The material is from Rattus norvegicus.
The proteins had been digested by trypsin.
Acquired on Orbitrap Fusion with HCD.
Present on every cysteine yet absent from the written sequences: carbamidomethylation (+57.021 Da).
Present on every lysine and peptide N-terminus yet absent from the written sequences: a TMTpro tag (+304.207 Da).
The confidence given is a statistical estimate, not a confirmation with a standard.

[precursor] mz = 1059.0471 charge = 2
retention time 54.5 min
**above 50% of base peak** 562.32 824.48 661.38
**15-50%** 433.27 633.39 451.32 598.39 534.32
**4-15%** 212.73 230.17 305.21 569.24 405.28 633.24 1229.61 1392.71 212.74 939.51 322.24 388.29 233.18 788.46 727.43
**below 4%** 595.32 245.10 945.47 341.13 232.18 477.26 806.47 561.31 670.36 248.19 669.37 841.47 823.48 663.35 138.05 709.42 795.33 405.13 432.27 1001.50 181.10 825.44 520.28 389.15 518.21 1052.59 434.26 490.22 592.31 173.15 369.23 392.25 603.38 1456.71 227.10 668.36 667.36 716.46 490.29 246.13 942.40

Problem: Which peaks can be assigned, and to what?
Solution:
451.32,y1 +K
598.39,y2 +F
727.43,y3 +E
824.48,y4 +P
939.51,y5 +D
1052.59,y6 +I
1456.71,y9 +PM[+15.9949]C
433.27,b1 +Q
562.32,b2 +E
661.38,b3 +V
709.42,y3-H2O
806.47,y4-H2O
1392.71,y9-CH4SO
841.47,b5-CH4SO
1001.50,b6-CH4SO
1229.61,b8-CH4SO
405.28,a1
534.32,a2
633.39,a3
227.10,int(PE)
245.10,int(PM[+15.9949])
389.15,int(CID)
405.13,int(PM[+15.9949]C)
518.21,int(PM[+15.9949]CI)
633.24,int(PM[+15.9949]CID)
305.21,whole tag

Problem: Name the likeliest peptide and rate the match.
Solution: QEVPM[+15.9949]CIDPEFK
Assignment confidence: firm
Runners-up: none found

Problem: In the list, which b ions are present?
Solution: b1, b2 and b3.

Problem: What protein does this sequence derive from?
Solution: Constitutive coactivator of peroxisome proliferator-activated receptor gamma (Fam120b, A0A0G2K8J8), residues 336 to 347; the same sequence is also encoded elsewhere (other genes: 1).

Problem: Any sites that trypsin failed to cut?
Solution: It has none.

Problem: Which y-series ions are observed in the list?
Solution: y1, y2, y3, y4, y5, y6 and y9.